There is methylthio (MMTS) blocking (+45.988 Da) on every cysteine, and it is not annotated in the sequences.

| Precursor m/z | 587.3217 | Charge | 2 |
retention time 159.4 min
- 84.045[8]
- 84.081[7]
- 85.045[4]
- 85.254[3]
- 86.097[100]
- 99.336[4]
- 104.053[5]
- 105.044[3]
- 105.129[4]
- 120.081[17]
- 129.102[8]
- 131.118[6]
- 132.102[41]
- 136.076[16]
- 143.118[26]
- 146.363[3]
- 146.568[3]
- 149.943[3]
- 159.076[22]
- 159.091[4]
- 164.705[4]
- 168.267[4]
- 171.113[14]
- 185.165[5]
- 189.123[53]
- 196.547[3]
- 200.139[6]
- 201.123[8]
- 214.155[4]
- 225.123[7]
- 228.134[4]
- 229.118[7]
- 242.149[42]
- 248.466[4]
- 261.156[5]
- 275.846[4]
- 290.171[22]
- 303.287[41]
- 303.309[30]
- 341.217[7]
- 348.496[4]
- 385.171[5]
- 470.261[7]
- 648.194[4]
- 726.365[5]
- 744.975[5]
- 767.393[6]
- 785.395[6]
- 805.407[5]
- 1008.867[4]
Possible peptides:
* LQVELDSVTGL 99%
Modified residues: none | Molecular formula: C51H88N12O19 | Intensity explained: 59% | Protein match: Myosin-9 (Myh9, Q8VDD5) | Protein's organism: Mus musculus | Residues whose order the peaks leave open: L1-Q2, L5-S7
Peak labels: 84.05 (imm E-H2O) | 86.10 (imm L/I) | 132.10 (y1) | 159.08 (int TG) | 171.11 (y2-H2O) | 189.12 (y2) | 200.14 (int QV-CO) | 201.12 (int VT) | 214.16 (a2) | 225.12 (b2-NH3) | 228.13 (int QV) | 229.12 (int VE) | 242.15 (b2) | 290.17 (y3) | 341.22 (b3) | 470.26 (b4) | 767.39 (b7-H2O) | 785.40 (b7)

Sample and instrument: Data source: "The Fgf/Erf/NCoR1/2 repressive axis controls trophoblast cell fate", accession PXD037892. The sample under study is from Mus musculus. The sample: strain: TSGFP trophoblast stem cell line; material: trophoblast stem cells; genotype: Tbl1x-3xFlag overexpression; treatment: PD0325901; dose: 3 µM; extract: anti-FLAG co-immunoprecipitation of nuclear extract, on-bead digest; method: Q Exactive HF. Protein digestion was performed with trypsin. These are HCD spectra.